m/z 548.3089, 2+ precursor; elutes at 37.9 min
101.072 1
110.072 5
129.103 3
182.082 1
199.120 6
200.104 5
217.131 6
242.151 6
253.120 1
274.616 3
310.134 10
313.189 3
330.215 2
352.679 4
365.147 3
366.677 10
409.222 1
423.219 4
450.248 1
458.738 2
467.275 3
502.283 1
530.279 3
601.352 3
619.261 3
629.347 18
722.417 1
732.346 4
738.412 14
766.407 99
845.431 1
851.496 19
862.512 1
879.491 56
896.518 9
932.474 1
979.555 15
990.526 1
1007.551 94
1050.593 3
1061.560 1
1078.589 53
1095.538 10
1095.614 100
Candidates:
1. MREIVHIQA-(-0.98) (confidence 50%)
2. MREIVHLQA-(-0.98) (confidence 50%)
Mass alone cannot separate the I and L versions.
Measured neutral mass: 1094.603 Da
Fragment matches (best match):
y2	217.131
y3	330.215
y4	467.275
b4	530.279
b5	629.347
b6	766.407
b7	879.491
b8	1007.551
y2-H2O	199.120
y2-NH3	200.104
y3-NH3	313.189
y4-NH3	450.248
b8-NH3	990.526
a4	502.283
a5	601.352
a6	738.412
a7	851.496
a8	979.555
prec	1095.614
IQ internal	242.151
immonium Q	101.072
immonium H	110.072

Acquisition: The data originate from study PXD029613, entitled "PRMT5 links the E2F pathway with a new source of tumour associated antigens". Source species: Homo sapiens. Sample details: strain: HCT116; material: colon cancer cells. No enzymatic digestion preceded the measurement of these peptides. Spectrometer: Orbitrap Fusion Lumos.